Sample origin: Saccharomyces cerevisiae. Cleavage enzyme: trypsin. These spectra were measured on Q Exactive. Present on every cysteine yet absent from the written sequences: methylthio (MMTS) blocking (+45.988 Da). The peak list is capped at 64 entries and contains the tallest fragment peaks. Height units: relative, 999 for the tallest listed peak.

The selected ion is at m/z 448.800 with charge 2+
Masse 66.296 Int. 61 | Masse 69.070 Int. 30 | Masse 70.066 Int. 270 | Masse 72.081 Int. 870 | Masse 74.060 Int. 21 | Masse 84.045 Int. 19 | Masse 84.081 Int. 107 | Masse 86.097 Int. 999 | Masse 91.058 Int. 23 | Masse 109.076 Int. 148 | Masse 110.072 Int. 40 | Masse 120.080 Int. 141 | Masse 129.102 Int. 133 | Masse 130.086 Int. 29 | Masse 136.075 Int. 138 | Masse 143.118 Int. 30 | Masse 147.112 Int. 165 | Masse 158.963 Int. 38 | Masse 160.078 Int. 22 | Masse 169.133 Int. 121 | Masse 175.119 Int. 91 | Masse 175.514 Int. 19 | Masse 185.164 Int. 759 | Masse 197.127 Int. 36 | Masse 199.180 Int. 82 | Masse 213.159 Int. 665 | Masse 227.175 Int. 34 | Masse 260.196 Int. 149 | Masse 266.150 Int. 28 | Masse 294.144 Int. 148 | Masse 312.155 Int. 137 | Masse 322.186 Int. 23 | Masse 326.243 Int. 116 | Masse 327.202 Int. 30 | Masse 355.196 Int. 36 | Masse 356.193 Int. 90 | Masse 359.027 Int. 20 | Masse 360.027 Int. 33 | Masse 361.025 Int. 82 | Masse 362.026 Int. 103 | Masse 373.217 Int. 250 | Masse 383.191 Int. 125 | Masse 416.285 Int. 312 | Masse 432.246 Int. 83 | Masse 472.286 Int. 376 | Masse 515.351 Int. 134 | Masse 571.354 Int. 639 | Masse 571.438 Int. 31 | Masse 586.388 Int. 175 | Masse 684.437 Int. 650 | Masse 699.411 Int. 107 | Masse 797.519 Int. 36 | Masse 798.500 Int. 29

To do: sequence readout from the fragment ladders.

The neutral mass calculated from the precursor m/z 448.800 and charge 2+ is 895.585 Da.

y ions in order from the C-terminus, measured from water plus a proton (19.018):
y1 175.119: +156.101 = R
y3 373.217: +198.098 = a gap, perhaps P + T
y4 472.286: +99.069 = V
y5 571.354: +99.068 = V
y6 684.437: +113.083 = L/I
y7 797.519: +113.082 = L/I
Remainder from the last y ion to MH+: 99.07 = V

b series, read from the N-terminus, starting from a proton (1.007):
b2 213.159: +212.152 = a gap, perhaps L/I + V
b3 326.243: +113.084 = L/I

Partial sequence: VLLVV<gap 198.098>R. Leu and Ile weigh the same, so both are written L.

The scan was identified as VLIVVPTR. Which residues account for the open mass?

- PT: calculated 198.100, observed 198.098
Total: 895.585 Da calculated, 895.585 Da from the precursor.

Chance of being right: 99%
Interpreted peaks:
70.066 → imm(P)
72.081 → imm(V)
74.060 → imm(T)
86.097 → imm(L/I)
169.133 → int. VP-CO
175.119 → y1
185.164 → a2
197.127 → int. VP
199.180 → int. LI-CO
213.159 → b2
227.175 → int. LI
326.243 → b3
356.193 → y3-NH3
373.217 → y3
472.286 → y4
571.354 → y5
684.437 → y6
797.519 → y7